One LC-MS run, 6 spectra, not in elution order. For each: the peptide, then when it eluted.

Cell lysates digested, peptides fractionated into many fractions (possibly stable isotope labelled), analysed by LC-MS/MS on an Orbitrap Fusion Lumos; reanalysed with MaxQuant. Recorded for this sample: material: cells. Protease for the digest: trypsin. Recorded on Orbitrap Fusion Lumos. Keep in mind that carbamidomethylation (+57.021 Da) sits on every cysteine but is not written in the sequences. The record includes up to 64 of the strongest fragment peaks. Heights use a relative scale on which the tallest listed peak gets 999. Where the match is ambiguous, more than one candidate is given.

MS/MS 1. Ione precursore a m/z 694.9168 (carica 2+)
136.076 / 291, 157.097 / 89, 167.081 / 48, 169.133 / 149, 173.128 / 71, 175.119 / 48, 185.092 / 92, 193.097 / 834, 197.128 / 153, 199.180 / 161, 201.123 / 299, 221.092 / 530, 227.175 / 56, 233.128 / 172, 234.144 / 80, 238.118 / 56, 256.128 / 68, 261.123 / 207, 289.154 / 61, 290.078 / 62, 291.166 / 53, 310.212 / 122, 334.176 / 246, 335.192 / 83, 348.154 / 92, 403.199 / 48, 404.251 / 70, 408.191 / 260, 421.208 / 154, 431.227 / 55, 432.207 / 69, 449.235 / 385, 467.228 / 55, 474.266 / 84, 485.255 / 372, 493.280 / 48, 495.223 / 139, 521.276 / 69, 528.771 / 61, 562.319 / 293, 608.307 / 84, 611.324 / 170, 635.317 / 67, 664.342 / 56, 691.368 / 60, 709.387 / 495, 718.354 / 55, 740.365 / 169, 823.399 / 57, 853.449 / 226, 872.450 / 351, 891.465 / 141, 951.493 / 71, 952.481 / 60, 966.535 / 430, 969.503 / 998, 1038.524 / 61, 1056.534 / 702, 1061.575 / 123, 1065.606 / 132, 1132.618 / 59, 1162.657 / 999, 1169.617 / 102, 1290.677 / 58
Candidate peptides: {"IIPVLLEHGLER": "99%"}
Interpreted peaks: 175.119 y1 | 474.266 y4 | 611.324 y5 | 740.365 y6 | 853.449 y7 | 966.535 y8 | 1065.606 y9 | 1162.657 y10 | 227.175 b2 | 199.180 a2 | 310.212 IPV internal
Retention time: 11.3 min

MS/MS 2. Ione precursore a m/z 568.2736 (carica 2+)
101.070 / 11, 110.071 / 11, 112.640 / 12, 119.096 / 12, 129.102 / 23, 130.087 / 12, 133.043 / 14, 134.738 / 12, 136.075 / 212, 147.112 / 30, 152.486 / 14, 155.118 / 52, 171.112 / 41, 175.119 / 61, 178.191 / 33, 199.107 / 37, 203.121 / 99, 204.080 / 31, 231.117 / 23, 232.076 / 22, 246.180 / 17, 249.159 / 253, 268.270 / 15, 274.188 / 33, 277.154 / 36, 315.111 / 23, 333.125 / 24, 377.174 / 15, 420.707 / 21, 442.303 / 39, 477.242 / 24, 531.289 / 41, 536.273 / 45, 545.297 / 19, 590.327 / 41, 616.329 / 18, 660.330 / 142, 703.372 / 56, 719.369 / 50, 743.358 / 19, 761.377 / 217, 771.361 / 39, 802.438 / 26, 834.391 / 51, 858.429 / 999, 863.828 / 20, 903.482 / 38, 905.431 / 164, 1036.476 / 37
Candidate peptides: {"VMADELTNSR": "99%"}
Interpreted peaks: 175.119 y1 | 477.242 y4 | 590.327 y5 | 719.369 y6 | 834.391 y7 | 905.431 y8 | 1036.476 y9 | 231.117 b2 | 203.121 a2
Retention time: 5.2 min

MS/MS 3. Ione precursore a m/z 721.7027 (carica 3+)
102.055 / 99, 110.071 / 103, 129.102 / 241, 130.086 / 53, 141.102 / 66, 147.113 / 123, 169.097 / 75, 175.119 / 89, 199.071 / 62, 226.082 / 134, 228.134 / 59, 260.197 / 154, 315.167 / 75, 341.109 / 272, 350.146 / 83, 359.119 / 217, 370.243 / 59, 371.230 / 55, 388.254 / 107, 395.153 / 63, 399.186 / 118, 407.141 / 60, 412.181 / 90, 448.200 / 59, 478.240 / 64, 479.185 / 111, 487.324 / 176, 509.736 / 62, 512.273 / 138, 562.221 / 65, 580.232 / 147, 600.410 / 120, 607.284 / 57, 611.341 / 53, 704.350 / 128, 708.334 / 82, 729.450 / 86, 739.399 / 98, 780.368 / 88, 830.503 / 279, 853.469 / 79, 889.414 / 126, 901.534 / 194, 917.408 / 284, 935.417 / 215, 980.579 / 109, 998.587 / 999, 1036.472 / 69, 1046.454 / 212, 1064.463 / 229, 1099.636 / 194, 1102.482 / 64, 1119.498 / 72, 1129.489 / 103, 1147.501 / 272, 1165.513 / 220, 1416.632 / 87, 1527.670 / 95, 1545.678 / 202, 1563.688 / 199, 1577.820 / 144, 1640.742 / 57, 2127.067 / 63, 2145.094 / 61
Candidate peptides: {"ENDVKPDHETPATEIVQLK": "99%"}
Interpreted peaks: 147.113 y1 | 260.197 y2 | 388.254 y3 | 487.324 y4 | 600.410 y5 | 729.450 y6 | 830.503 y7 | 901.534 y8 | 998.587 y9 | 1099.636 y10 | 1577.820 y14 | 359.119 b3 | 935.417 b8 | 1064.463 b9 | 1165.513 b10 | 1563.688 b14 | 129.102 y1-H2O | 130.086 y1-NH3 | 370.243 y3-H2O | 371.230 y3-NH3 | 980.579 y9-H2O | 226.082 b2-H2O | 341.109 b3-H2O | 917.408 b8-H2O | 1046.454 b9-H2O | 1147.501 b10-H2O | 1416.632 b13-H2O | 1545.678 b14-H2O | 102.055 a1 | 1036.472 a9 | 141.102 PA-CO internal | 169.097 PA internal | 228.134 VQ internal | 350.146 PDH internal | 399.186 ETPA internal | 478.240 KPDH internal | 479.185 PDHE internal | 512.273 PATEI internal | 580.232 PDHET internal | 611.341 PATEIV internal | 110.071 immonium H
Retention time: 8.0 min

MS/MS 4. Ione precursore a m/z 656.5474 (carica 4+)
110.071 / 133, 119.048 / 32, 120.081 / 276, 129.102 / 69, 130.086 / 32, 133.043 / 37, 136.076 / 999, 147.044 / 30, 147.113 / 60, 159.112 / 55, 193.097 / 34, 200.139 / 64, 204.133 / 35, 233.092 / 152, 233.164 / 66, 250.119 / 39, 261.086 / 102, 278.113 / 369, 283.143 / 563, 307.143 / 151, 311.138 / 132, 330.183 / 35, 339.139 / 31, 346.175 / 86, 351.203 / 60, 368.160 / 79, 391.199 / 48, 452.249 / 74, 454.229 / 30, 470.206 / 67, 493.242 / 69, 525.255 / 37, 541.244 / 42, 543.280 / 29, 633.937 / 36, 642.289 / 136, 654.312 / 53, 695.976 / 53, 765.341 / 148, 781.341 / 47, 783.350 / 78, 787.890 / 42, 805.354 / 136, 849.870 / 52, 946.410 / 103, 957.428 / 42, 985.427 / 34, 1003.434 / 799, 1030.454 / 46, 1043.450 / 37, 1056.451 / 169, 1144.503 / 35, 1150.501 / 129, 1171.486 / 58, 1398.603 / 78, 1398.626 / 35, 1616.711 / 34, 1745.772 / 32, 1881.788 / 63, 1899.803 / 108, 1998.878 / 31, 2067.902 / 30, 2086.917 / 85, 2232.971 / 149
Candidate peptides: {"YNLFSVSNHYGGLDGGHYTAYCK": "99%"}
Interpreted peaks: 147.113 y1 | 307.143 y2 | 470.206 y3 | 541.244 y4 | 642.289 y5 | 805.354 y6 | 1056.451 y9 | 1171.486 y10 | 1398.603 y13 | 781.341 y14²⁺ | 849.870 y15²⁺ | 1899.803 y17 | 633.937 y17³⁺ | 1998.878 y18 | 1043.450 y19²⁺ | 695.976 y19³⁺ | 2232.971 y20 | 278.113 b2 | 391.199 b3 | 129.102 y1-H2O | 130.086 y1-NH3 | 1881.788 y17-H2O | 2067.902 y19-H2O | 261.086 b2-NH3 | 1150.501 b21-NH3²⁺ | 250.119 a2 | 339.139 SNH internal | 110.071 immonium H | 120.081 immonium F | 133.043 immonium C(cam) | 136.076 immonium Y
Retention time: 10.2 min

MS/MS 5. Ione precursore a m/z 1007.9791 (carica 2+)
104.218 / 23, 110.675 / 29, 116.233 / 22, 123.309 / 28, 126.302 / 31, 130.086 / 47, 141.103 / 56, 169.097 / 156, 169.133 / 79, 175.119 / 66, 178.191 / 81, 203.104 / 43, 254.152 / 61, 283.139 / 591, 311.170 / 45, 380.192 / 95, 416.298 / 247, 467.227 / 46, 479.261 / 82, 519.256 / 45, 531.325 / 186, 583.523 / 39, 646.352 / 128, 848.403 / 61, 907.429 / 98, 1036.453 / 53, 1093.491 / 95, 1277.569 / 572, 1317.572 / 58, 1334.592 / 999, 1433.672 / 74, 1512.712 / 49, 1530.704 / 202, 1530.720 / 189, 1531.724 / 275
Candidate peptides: {"TTPANPVGPSGGMSDDDKIR": "99%"}
Interpreted peaks: 175.119 y1 | 416.298 y3 | 531.325 y4 | 646.352 y5 | 848.403 y7 | 1036.453 y9 | 1093.491 y10 | 1277.569 y12 | 1334.592 y13 | 1433.672 y14 | 1530.720 y15 | 203.104 b2 | 1317.572 y13-NH3 | 1512.712 y15-H2O | 467.227 b5-H2O | 141.103 PA-CO internal | 169.097 PA internal | 283.139 PAN internal | 311.170 NPV internal | 380.192 PANP internal | 479.261 PANPV internal | 1531.724 y15 13C
Retention time: 6.1 min

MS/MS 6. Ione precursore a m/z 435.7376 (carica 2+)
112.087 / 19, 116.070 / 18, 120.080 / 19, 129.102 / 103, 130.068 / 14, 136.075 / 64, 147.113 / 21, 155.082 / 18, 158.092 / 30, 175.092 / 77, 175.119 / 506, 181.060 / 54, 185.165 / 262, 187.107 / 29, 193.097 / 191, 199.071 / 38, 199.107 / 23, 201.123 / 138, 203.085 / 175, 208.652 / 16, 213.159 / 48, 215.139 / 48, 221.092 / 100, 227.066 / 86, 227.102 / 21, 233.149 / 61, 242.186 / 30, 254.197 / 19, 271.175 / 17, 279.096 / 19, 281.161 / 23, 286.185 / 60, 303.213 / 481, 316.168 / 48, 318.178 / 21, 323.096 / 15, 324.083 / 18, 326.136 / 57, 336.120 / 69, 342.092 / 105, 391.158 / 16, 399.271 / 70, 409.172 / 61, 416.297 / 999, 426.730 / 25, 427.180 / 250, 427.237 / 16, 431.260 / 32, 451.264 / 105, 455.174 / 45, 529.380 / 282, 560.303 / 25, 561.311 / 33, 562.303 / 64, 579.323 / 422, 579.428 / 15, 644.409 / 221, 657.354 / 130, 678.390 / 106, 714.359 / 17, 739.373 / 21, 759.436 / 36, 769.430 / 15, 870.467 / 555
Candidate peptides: {"[-17.0265]-QDDILKR": "99%"}
Interpreted peaks: 175.119 y1 | 303.213 y2 | 416.297 y3 | 529.380 y4 | 644.409 y5 | 759.436 y6 | 227.066 b2 | 342.092 b3 | 455.174 b4 | 158.092 y1-NH3 | 286.185 y2-NH3 | 399.271 y3-NH3 | 324.083 b3-H2O | 199.071 a2 | 427.180 a4 | 426.730 prec-H2O²⁺ | 870.467 prec | 242.186 LK internal | 112.087 immonium R-NH3
Retention time: 6.7 min